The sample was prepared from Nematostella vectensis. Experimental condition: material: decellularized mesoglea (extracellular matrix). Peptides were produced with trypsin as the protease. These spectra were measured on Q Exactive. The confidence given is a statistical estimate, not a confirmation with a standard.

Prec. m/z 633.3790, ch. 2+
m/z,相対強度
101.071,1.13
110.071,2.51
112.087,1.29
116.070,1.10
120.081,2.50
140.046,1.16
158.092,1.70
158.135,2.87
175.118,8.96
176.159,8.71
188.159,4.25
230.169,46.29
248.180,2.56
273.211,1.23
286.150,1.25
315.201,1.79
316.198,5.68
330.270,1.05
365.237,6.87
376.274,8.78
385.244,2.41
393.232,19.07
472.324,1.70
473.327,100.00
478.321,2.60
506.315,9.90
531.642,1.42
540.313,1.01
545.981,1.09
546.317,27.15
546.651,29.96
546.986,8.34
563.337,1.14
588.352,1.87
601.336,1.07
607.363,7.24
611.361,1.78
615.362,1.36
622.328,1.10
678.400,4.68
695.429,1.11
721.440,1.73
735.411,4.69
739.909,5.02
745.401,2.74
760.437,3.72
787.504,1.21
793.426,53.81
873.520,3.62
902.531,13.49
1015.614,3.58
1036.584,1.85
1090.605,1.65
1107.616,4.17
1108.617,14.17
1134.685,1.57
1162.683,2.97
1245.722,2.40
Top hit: (tmt)-YLTADPK(tmt)
How sure: 99%
Molecular formula: C53[13C]8H98N10[15N]2O16
Calculated monoisotopic mass: 1264.7433 Da
Error: +0.1 ppm
Intensity explained: 58%
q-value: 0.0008
From protein: Fascin (NEMVEDRAFT_v1g182068, A7RUD3)
Species: Nematostella vectensis
Observed mass: 1264.743 Da
Stretches of unproven order: none
Ion assignments: whole tag 230.169, a1 365.237, y1 376.274, b1 393.232, y2 473.327, a2 478.321, b2 506.315, y3 588.352, b3 607.363, b4 678.400, y5 760.437, b5 793.426, y6 873.520